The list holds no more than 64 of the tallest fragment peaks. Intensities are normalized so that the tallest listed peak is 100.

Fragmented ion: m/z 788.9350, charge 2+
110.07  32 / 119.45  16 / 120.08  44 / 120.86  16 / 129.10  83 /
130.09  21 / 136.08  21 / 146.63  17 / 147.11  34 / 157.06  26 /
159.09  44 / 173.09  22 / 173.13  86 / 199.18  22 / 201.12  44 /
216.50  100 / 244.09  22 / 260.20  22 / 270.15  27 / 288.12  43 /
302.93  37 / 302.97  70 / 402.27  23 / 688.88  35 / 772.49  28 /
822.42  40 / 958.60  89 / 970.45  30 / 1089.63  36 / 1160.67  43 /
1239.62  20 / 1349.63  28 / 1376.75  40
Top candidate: SLSEAMSVEKIAAIK (0.99)
Molecular formula: C68H121N17O23S
Explained intensity: 52%
Residues the ladder does not order: S1-L2, S3-E4, S7-V8, E9-I11
Labelled peaks: 129.10 y1-18 | 130.09 y1-17 | 147.11 y1 | 173.13 a2 | 201.12 b2 | 260.20 y2 | 270.15 b3-18 | 288.12 int SEA | 402.27 y4 | 688.88 y13^2 | 772.49 y7 | 958.60 y9 | 1089.63 y10 | 1160.67 y11 | 1376.75 y13

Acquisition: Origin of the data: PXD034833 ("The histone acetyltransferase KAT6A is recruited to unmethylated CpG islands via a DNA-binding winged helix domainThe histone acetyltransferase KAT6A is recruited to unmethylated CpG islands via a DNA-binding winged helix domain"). Organism(s): Homo sapiens. Sample details: strain: HEK293; material: cells; extract: FLAG immunoprecipitation. Proteolytic enzyme: trypsin. Mass spectrometer Q Exactive HF, fragmentation HCD.